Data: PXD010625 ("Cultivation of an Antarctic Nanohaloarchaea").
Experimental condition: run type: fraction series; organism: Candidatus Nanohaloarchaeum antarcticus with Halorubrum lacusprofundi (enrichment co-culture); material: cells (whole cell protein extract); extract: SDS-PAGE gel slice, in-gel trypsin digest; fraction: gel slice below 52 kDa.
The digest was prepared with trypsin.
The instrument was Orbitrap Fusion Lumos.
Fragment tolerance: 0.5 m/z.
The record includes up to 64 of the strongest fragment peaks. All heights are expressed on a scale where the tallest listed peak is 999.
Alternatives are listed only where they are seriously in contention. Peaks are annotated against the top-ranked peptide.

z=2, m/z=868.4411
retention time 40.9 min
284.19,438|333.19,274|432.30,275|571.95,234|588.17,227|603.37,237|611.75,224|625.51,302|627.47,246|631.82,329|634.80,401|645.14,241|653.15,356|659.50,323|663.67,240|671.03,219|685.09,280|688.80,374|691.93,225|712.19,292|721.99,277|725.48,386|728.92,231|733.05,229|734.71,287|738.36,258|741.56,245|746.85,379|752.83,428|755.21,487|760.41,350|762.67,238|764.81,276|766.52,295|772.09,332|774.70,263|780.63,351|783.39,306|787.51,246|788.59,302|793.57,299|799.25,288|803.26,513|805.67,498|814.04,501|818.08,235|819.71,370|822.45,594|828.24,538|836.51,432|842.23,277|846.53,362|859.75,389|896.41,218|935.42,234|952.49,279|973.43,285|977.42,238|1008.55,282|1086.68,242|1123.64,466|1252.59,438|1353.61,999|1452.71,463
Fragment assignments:
| m/z | ion |
|---|---|
| 333.19 | y3 +GEK |
| 432.30 | y4 +V |
| 659.50 | y7 +AGV |
| 822.45 | y8 +Y |
| 1008.55 | y10 +GE |
| 1123.64 | y11 +D |
| 1252.59 | y12 +E |
| 1353.61 | y13 +T |
| 1452.71 | y14 +V |
| 783.39 | y15++ +I |
| 284.19 | b3 +GII |
| 896.41 | b9-H2O |
| 859.75 | prec-H2O++ |
Call: GIIVTEDGEYAGVVGEK
Certainty: confident
Also possible: n/a
Precursor error: +0.0 ppm
Explained intensity: 26%
Bond coverage: 10 of 16
Residues whose order the peaks leave open: G1-I2, G8-E9, A11-V13, G15-K17